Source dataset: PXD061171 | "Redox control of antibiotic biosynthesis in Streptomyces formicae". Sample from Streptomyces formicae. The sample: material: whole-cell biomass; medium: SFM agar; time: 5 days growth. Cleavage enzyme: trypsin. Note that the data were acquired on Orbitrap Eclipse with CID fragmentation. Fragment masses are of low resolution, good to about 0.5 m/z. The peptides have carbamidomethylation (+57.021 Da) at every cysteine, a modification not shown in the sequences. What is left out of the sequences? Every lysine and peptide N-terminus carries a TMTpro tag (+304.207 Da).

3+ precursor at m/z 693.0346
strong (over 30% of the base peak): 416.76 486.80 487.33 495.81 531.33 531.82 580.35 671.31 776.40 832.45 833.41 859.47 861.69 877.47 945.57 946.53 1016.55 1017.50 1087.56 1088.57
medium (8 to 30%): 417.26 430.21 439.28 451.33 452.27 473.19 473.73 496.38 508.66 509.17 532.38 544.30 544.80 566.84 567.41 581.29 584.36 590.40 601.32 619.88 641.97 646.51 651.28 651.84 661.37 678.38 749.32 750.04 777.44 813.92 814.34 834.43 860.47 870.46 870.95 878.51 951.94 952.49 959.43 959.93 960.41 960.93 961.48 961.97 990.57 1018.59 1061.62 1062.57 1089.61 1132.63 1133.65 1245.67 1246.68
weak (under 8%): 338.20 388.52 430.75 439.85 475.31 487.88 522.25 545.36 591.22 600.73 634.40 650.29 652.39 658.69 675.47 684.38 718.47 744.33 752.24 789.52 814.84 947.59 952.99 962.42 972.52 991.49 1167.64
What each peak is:
338.20	y2
451.33	y3
580.35	y4
832.45	y6
416.76	y6 2+
945.57	y7
1016.55	y8
1087.56	y9
544.30	y9 2+
651.84	y11 2+
744.33	y13 2+
475.31	b2
590.40	b3
661.37	b4
776.40	b5
877.47	b6
990.57	b7
1061.62	b8
531.33	b8 2+
1132.63	b9
566.84	b9 2+
1245.67	b10
813.92	b13 2+
870.95	b14 2+
952.49	b15 2+
678.38	y5-NH3
859.47	b6-H2O
972.52	b7-H2O
861.69	b14-H2O 2+
473.19	y12 3+ or y7 2+
452.27	y3 isotope
581.29	y4 isotope
591.22	b3 isotope
777.44	b5 isotope
860.47	b6-H2O isotope
878.51	b6 isotope
991.49	b7 isotope
1017.50	y8 isotope
1062.57	b8 isotope
1133.65	b9 isotope
1246.68	b10 isotope
First choice: GIDADTIAAIHDELYR
Confidence: confident, 99%
Mods: only the fixed ones
Molecular formula: C85[13C]7H146N22[15N]2O30
Mass error: +0.4 ppm
Bond coverage: 13 of 15
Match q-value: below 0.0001
Measured neutral mass: 2076.082 Da
Order taken from the database: G1-I2, H11-D12